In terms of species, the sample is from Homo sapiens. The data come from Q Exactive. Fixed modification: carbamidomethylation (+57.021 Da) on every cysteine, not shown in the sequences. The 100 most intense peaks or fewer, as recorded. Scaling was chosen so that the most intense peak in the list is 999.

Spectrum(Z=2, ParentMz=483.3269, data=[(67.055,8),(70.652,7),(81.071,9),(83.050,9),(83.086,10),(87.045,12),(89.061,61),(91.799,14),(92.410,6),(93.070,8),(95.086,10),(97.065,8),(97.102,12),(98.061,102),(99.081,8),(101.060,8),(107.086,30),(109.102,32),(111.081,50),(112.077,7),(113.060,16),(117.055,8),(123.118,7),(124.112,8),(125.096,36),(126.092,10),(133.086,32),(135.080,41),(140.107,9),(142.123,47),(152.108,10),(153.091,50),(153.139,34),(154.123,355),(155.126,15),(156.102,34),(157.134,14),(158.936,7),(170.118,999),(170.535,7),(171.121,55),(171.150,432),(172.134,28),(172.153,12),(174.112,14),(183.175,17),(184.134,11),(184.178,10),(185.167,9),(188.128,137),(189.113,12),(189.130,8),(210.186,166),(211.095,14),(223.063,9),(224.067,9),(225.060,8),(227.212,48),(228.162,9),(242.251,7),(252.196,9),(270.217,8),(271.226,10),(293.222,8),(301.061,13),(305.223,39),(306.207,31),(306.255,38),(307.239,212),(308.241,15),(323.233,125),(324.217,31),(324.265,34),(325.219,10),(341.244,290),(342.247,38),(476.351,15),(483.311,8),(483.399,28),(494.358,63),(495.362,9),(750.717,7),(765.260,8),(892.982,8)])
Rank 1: no peptide assigned
Observed mass: 964.639 Da